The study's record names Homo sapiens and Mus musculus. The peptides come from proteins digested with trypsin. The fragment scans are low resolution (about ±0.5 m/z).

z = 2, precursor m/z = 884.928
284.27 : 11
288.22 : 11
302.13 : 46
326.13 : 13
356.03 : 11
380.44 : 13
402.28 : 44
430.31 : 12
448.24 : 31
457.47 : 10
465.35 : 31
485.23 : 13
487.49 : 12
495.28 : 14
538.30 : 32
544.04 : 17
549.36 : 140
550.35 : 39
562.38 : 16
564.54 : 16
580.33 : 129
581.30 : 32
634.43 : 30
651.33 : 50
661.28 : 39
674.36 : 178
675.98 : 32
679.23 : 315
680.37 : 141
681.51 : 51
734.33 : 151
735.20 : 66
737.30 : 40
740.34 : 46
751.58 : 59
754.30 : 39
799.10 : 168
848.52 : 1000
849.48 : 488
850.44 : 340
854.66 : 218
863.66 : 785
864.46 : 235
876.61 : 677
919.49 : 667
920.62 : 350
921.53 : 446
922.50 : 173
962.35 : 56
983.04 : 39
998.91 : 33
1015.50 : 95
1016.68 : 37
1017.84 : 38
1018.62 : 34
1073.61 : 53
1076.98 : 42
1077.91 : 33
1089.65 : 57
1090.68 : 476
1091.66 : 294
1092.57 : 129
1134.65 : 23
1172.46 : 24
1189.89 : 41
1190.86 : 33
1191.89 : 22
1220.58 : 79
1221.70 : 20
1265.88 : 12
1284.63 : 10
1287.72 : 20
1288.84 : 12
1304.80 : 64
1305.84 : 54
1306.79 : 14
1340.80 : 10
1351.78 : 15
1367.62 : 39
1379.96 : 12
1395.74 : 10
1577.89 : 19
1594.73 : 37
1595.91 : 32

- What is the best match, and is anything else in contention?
  1) DWYDVK(+43.01)APAMFNIR | highly likely

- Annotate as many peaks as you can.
  288.22 is y2, 402.28 is y3, 549.36 is y4, 680.37 is y5, 751.58 is y6, 848.52 is y7, 919.49 is y8, 1090.68 is y9, 1304.80 is y11, 302.13 is b2, 465.35 is b3, 580.33 is b4, 679.23 is b5, 921.53 is b7, 1089.65 is b9, 1220.58 is b10, 1367.62 is b11, 1594.73 is b13, 1073.61 is y9-NH3, 448.24 is b3-NH3, 661.28 is b5-H2O, 651.33 is a5, 734.33 is y12^2+ or y6-NH3, 550.35 is y4 13C, 581.30 is b4 13C, 681.51 is y5 13C, 849.48 is y7 13C, 920.62 is y8 13C, 922.50 is b7 13C, 1091.66 is y9 13C, 1221.70 is b10 13C, 1305.84 is y11 13C, 1595.91 is b13 13C

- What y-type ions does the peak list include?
  y2, y3, y4, y5, y6, y7, y8, y9 and y11.

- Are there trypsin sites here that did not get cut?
  No.

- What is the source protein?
  Small ribosomal subunit protein eS1 (RPS3A, P61247, Homo sapiens), residues 29 to 42; it is shared, with other genes numbering 2.

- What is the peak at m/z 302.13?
  At m/z 302.13: b2, corresponding to the first 2 residues (DW), charge 1+.